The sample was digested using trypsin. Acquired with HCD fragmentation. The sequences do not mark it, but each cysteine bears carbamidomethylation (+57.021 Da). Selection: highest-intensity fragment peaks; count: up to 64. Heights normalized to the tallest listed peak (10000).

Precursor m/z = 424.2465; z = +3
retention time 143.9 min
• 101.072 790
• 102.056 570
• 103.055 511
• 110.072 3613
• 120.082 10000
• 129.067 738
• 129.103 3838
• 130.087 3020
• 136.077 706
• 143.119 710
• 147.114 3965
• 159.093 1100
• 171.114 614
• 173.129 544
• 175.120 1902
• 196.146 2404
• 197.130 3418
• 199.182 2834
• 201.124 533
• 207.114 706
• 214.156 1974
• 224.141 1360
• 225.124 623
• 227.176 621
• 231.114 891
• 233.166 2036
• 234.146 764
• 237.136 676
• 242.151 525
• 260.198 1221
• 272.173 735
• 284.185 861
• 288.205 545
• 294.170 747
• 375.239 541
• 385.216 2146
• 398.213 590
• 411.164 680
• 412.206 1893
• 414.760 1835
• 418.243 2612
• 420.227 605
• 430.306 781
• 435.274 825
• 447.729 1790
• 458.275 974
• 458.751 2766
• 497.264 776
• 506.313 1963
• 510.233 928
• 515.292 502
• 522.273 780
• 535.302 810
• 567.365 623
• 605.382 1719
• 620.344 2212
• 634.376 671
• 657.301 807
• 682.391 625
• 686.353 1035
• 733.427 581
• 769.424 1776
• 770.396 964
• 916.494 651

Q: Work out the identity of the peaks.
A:
147.114 y1 +K
260.198 y2 +L
430.306 y4 +AV
567.365 y5 +H
284.185 y5^2
682.391 y6 +D
769.424 y7 +S
385.216 y7^2
916.494 y8 +F
458.751 y8^2
515.292 y9^2 +L
242.151 b2 +QL
129.103 y1-H2O
130.087 y1-NH3
224.141 b2-H2O
225.124 b2-NH3
686.353 b6-H2O
412.206 b7-H2O^2
447.729 b8-H2O^2
497.264 b9-H2O^2
101.072 a1
214.156 a2
418.243 p-H2O^3
143.119 int. AV-CO
171.114 int. AV
199.182 int. LL-CO
227.176 int. LL
411.164 int. SDHA
110.072 imm(H)
120.082 imm(F)

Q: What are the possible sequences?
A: QLLFSDHAVLK
Certainty: firm